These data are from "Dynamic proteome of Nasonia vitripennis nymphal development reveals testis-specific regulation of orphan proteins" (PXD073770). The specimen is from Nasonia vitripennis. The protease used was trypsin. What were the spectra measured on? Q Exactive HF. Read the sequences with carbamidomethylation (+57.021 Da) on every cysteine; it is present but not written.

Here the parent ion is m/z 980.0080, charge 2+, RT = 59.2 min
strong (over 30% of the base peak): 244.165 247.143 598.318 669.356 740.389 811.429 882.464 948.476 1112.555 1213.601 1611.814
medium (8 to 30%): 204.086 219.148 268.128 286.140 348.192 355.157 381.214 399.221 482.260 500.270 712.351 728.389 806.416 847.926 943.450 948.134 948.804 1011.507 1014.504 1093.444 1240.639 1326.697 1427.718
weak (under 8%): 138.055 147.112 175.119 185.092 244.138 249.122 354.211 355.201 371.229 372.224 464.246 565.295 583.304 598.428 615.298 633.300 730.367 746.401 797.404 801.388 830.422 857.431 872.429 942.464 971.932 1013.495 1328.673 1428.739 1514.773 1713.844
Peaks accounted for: 147.112 y1 +K, 244.165 y2 +P, 372.224 y3 +Q, 598.318 y5 +PE, 669.356 y6 +A, 740.389 y7 +A, 811.429 y8 +A, 882.464 y9 +A, 1011.507 y10 +E, 1112.555 y11 +T, 1213.601 y12 +T, 1326.697 y13 +L, 1427.718 y14 +T, 1514.773 y15 +S, 1611.814 y16 +P, 806.416 y16++, 247.143 b2 +VF, 348.192 b3 +T, 746.401 b7, 354.211 y3-H2O, 355.201 y3-NH3, 797.404 y16-H2O++, 847.926 y17-H2O++, 728.389 b7-H2O, 219.148 a2, 185.092 PS internal, 249.122 FT internal, 268.128 TPS-H2O internal, 286.140 TPS internal, 355.157 PEQ internal, 399.221 PSTL internal, 500.270 PSTLT internal
Call: VFTPSTLTTEAAAAPEQPK
Match confidence: firm
Mass error: +0.9 ppm | Cleavages seen: 16 of 18 | From protein: Protein lingerer (100118888, A0A7M7TD13) | Position in protein: 277-295 | Organism: Nasonia vitripennis | Residues whose order the peaks leave open: V1-F2, P15-E16